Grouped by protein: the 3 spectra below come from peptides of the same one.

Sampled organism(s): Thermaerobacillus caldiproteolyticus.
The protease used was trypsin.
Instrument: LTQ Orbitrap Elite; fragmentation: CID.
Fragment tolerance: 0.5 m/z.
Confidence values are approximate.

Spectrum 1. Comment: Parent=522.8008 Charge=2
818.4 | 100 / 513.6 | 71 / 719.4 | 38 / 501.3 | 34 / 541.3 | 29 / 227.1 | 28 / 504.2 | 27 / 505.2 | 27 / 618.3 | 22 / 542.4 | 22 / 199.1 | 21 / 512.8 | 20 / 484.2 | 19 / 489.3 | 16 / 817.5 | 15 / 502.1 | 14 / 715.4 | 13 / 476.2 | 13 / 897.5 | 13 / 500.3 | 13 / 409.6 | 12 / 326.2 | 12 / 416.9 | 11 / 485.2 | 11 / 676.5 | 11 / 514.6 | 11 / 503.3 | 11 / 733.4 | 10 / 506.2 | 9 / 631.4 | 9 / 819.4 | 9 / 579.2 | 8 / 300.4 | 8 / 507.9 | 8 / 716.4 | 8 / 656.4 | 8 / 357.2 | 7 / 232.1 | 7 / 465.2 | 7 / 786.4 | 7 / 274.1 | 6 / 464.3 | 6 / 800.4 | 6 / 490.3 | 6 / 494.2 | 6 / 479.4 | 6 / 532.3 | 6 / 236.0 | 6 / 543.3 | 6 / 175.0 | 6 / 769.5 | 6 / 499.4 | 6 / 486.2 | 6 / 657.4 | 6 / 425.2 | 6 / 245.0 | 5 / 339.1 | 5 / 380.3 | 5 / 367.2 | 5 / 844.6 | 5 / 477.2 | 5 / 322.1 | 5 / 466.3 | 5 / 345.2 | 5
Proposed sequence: LIVTDINKE
Posterior probability: 99%
Annotation: 503.3 (y4) | 618.3 (y5) | 719.4 (y6) | 818.4 (y7) | 227.1 (b2) | 326.2 (b3) | 769.5 (b7) | 897.5 (b8) | 800.4 (y7-H2O) | 199.1 (a2) | 513.6 (p-H2O++) | 819.4 (y7 isotope)

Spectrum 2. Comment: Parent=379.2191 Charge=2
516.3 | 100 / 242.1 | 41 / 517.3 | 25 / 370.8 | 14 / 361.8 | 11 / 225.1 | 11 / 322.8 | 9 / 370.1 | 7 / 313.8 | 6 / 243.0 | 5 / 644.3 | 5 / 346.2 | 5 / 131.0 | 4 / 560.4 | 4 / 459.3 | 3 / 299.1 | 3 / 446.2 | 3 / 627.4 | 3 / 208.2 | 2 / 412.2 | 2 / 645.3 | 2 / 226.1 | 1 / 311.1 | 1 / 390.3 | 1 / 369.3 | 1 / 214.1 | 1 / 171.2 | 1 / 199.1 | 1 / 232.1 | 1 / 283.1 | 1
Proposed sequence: IQGLNGR
Posterior probability: 99%
Annotation: 232.1 (y2) | 346.2 (y3) | 459.3 (y4) | 516.3 (y5) | 644.3 (y6) | 322.8 (y6++) | 242.1 (b2) | 299.1 (b3) | 412.2 (b4) | 627.4 (y6-NH3) | 225.1 (b2-NH3) | 517.3 (y5 isotope) | 645.3 (y6 isotope)

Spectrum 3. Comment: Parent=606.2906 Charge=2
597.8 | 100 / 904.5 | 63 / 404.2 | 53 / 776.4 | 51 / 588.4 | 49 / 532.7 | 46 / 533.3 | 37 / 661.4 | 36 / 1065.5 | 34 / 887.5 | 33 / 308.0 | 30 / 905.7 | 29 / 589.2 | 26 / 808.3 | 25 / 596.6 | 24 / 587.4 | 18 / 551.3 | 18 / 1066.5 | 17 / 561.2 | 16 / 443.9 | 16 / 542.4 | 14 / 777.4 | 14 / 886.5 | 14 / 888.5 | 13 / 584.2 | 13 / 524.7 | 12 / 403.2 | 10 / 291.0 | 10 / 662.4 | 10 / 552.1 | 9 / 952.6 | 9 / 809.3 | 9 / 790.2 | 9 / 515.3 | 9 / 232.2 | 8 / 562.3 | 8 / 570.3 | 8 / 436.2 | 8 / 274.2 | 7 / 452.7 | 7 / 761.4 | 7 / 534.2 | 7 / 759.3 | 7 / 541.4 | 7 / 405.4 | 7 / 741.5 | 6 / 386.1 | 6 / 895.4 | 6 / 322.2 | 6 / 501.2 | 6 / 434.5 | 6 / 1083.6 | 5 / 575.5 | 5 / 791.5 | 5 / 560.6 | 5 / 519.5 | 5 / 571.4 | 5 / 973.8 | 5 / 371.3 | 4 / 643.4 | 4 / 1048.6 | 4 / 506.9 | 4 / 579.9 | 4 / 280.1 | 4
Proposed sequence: FC[Carbamidomethyl]QDKESGLK
Posterior probability: 99%
Annotation: 404.2 (y4) | 533.3 (y5) | 661.4 (y6) | 776.4 (y7) | 904.5 (y8) | 532.7 (y9++) | 308.0 (b2) | 436.2 (b3) | 551.3 (b4) | 808.3 (b6) | 895.4 (b7) | 1065.5 (b9) | 515.3 (y5-H2O) | 643.4 (y6-H2O) | 759.3 (y7-NH3) | 886.5 (y8-H2O) | 443.9 (y8-H2O++) | 790.2 (b6-H2O) | 1048.6 (b9-NH3) | 280.1 (a2) | 597.8 (p-H2O++) | 662.4 (y6 isotope) | 777.4 (y7 isotope) | 809.3 (b6 isotope) | 905.7 (y8 isotope) | 1066.5 (b9 isotope)

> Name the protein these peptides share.
Leucine dehydrogenase (HNR31_000140, A0A7V9Z3N7).

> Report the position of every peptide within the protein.
FCQDKESGLK (17-26), IQGLNGR (103-109), LIVTDINKE (199-207).

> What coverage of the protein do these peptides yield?
26 of 367 residues; coverage 7%.